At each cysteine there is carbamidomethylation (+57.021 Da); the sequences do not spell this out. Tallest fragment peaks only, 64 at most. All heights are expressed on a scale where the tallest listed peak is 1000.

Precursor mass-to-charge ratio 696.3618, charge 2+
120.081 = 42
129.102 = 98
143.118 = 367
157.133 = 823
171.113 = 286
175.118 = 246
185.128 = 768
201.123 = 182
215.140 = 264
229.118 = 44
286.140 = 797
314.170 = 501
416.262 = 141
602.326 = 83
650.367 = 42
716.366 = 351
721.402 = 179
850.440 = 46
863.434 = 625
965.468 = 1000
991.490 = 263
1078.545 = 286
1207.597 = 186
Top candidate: AIEIN[Deamidated]EAFQISR (near certain, 99%)
Mods: deamidation on N5; Share of listed intensity explained: 57%; Protein match: Probable malate:quinone oxidoreductase 2 (mqo2, Q88NF9); Protein positions: 84-95; Neutral mass: 1390.709 Da
Assigned peaks:
120.081 = 42 imm(F)
129.102 = 98 unknown
143.118 = 367 unknown
157.133 = 823 a2
171.113 = 286 unknown
175.118 = 246 y1
185.128 = 768 b2
201.123 = 182 internal-IS
215.140 = 264 unknown
229.118 = 44 internal-IN[Deamidated]
286.140 = 797 unknown
314.170 = 501 b3
416.262 = 141 unknown
602.326 = 83 unknown
650.367 = 42 y5
716.366 = 351 unknown
721.402 = 179 y6
850.440 = 46 y7
863.434 = 625 unknown
965.468 = 1000 y8
991.490 = 263 unknown
1078.545 = 286 y9
1207.597 = 186 y10

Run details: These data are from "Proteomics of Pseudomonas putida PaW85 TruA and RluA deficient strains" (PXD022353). Sampled organism(s): Pseudomonas putida KT2440. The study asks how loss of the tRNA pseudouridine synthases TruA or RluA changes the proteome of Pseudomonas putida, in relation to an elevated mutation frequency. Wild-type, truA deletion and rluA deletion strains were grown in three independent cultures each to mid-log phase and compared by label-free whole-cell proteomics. Recorded for this sample: strain: PaW85 (KT2440 isogenic); material: whole cells; genotype: wild type; medium: M9 glucose + casamino acids; time: mid-log phase. Enzyme: trypsin. For these measurements the instrument was LTQ Orbitrap XL.